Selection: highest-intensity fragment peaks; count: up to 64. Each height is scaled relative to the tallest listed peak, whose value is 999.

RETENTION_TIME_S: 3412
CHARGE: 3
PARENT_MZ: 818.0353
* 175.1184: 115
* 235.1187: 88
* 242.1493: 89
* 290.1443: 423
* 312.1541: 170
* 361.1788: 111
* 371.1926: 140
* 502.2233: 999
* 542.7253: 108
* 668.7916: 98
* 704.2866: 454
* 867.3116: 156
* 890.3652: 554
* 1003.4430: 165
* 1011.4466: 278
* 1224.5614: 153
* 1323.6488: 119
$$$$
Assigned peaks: 175.1184 -> y1; 235.1187 -> internal PH; 242.1493 -> b2; 290.1443 -> y2; 371.1926 -> b3; 502.2233 -> y4; 668.7916 -> b12^2+; 704.2866 -> y6; 890.3652 -> y7; 1003.4430 -> y8
Best match: LQEVPHEGPMCDLLWSDPDDR
Match confidence: 0.90
Other candidates: none close
PTMs: none; Chemical formula: C105H158N28O36S2; Theoretical neutral mass: 2451.0835 Da; Precursor mass error: +0.2 ppm; Backbone bonds with an ion: 9 of 20; Precursor neutral mass: 2451.084 Da; Order not shown by the fragments: L1-Q2, V4-D12, S16-D17, P18-D19

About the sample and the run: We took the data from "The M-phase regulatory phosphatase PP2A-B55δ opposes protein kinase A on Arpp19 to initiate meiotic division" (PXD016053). The biological material was derived from Xenopus laevis. Peptides were generated by digestion with trypsin. Mass spectrometer: Q Exactive Plus.